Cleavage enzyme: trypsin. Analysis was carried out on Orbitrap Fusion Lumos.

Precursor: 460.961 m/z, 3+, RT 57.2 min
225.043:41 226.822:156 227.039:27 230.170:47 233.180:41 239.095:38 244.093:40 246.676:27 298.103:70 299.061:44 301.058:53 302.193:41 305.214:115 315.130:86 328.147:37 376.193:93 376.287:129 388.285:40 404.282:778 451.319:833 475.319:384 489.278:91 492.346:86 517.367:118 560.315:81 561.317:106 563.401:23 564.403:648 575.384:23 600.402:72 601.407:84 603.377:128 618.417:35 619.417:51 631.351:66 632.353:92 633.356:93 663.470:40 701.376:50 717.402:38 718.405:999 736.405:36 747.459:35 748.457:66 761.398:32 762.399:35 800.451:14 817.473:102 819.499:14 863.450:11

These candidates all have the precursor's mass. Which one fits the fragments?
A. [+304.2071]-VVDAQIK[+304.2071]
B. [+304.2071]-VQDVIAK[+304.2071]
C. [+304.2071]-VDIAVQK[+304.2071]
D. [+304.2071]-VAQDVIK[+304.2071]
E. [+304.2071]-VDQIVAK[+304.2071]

D
The counts of b and y ions that match are 4 for A, 2 for B, 2 for C, 8 for D and 2 for E.

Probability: 99%
Interpreted peaks:
int(QD)	244.093
intact tag	305.214
int(AQD)	315.130
a1	376.287
b1	404.282
y1	451.319
b2	475.319
y2	564.403
a3	575.384
b3	603.377
y3	663.470
b4-NH3	701.376
b4	718.405
b5-NH3	800.451
b5	817.473
Likely interfering peptide: [+304.2071]-VLTEAAINSR [z=3] - y3 376.193, y4 489.278, b2 517.367, y5 560.315, b3 618.417, y6 631.351, b4 747.459